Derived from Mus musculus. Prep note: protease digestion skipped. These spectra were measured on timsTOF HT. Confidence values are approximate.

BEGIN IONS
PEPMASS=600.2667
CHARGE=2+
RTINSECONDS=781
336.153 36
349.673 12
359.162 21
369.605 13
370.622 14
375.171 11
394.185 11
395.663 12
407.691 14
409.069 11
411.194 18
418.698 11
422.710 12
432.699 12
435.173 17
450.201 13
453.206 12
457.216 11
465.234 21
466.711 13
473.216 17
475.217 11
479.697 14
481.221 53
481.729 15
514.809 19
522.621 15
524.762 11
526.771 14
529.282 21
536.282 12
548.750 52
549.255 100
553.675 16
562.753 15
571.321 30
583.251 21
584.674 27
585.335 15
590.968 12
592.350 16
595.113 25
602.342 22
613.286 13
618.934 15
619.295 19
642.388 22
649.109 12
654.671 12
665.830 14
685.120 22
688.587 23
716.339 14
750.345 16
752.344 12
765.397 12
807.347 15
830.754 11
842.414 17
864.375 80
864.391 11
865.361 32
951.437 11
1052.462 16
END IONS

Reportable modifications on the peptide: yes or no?
No.

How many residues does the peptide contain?
It has 12 residues.

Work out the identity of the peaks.
b9 = 864.375; b10(2+) = 481.221; y3 = 336.153; b6 = 619.295; y11 = 1052.462; b7 = 750.345; b11(2+) = 562.753; b8 = 807.347; y5 = 450.201; b9(2+) = 432.699; b8-NH3(2+) = 395.663; y4-H2O = 375.171

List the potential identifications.
FGGSRNMGGPYG - 0.99

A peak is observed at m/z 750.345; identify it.
The ion observed at m/z 750.345 is b7. It represents the first 7 residues (FGGSRNM), charge 1+.

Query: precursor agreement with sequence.
The calculated m/z equals 600.2667; accordingly, the error equals -0.1 ppm.

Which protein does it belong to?
Heterogeneous nuclear ribonucleoproteins A2/B1 (Hnrnpa2b1, O88569), residues 321 to 332.